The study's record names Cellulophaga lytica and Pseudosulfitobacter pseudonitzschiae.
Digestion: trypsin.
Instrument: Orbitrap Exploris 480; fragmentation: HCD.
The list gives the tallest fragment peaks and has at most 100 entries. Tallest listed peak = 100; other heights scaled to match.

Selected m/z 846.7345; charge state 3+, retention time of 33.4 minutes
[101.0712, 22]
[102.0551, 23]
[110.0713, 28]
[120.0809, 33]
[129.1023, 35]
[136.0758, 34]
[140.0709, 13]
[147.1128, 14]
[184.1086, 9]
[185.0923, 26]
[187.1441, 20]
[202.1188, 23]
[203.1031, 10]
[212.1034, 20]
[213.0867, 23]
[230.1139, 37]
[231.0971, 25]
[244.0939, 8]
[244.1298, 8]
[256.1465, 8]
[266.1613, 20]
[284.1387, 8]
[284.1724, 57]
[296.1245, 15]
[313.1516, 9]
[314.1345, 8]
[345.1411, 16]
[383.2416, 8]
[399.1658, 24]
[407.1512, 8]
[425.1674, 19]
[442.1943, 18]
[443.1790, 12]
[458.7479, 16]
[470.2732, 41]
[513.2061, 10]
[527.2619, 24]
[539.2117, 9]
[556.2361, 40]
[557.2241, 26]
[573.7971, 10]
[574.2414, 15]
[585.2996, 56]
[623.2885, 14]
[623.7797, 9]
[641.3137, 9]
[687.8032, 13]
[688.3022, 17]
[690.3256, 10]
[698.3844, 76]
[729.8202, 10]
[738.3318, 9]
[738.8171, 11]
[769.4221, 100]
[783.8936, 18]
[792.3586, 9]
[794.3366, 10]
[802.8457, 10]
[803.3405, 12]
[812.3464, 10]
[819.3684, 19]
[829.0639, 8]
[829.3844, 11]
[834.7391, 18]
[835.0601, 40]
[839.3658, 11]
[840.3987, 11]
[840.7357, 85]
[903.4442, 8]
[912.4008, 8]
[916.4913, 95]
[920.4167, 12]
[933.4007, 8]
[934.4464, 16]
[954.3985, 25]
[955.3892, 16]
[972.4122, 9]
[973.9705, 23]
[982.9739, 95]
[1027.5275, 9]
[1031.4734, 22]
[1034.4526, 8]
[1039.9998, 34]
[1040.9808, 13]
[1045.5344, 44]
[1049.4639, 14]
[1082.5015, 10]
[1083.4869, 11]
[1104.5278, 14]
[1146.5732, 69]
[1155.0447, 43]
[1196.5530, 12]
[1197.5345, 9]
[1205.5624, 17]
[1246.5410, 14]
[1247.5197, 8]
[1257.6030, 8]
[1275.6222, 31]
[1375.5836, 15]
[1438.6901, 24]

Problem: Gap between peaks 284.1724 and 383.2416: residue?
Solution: The spacing comes out at 99.0692. That corresponds to valine (V), residue mass 99.0684.

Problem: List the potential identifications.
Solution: QTTENPWDKYETEFALDSVHK (firm)

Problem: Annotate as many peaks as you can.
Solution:
101.0712: a1
102.0551: imm(E)
110.0713: imm(H)
120.0809: imm(F)
129.1023: y1-H2O
136.0758: imm(Y)
147.1128: y1
185.0923: int(TT-H2O)
202.1188: a2
203.1031: int(TT)
212.1034: b2-H2O
213.0867: b2-NH3
230.1139: b2
231.0971: int(TE)
244.0939: int(EN)
244.1298: int(DK)
256.1465: int(PW-CO)
266.1613: y2-H2O
284.1387: int(PW)
284.1724: y2
313.1516: b3-H2O
314.1345: b3-NH3
345.1411: int(TEN)
383.2416: y3
399.1658: int(PWD)
442.1943: b4-H2O
443.1790: b4-NH3
458.7479: y8²⁺
470.2732: y4
527.2619: int(PWDK)
556.2361: b5-H2O
557.2241: b5-NH3
573.7971: y10²⁺
574.2414: b5
585.2996: y5
623.2885: b10-H2O²⁺
623.7797: b10-NH3²⁺
687.8032: b11-H2O²⁺
688.3022: b11-NH3²⁺
690.3256: int(PWDKY)
698.3844: y6
738.3318: b12-H2O²⁺
738.8171: b12-NH3²⁺
769.4221: y7
783.8936: y13²⁺
802.8457: b13-H2O²⁺
803.3405: b13-NH3²⁺
819.3684: int(PWDKYE)
839.3658: b7-H2O
840.7357: parent-H2O³⁺
912.4008: b15-NH3²⁺
916.4913: y8
934.4464: y15²⁺
954.3985: b8-H2O
955.3892: b8-NH3
972.4122: b8
973.9705: y16-H2O²⁺
982.9739: y16²⁺
1027.5275: y9-H2O
1031.4734: y17-NH3²⁺
1039.9998: y17²⁺
1045.5344: y9
1082.5015: b9-H2O
1083.4869: b9-NH3
1104.5278: y18²⁺
1146.5732: y10
1155.0447: y19²⁺
1196.5530: b20²⁺
1205.5624: y20²⁺
1246.5410: b10-NH3
1257.6030: y11-H2O
1275.6222: y11
1375.5836: b11-NH3
1438.6901: y12

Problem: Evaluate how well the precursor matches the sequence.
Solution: The error is +4.2 ppm, given a calculated m/z of 846.7310.

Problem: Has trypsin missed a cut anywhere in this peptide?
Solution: Cleavage was missed after K9, for a total of 1.

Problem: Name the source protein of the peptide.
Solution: Small ribosomal subunit protein bS1 (Celly_0178, F0RGI8, Cellulophaga lytica), residues 480 to 500.

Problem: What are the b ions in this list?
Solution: b2, b5, b8 and b20.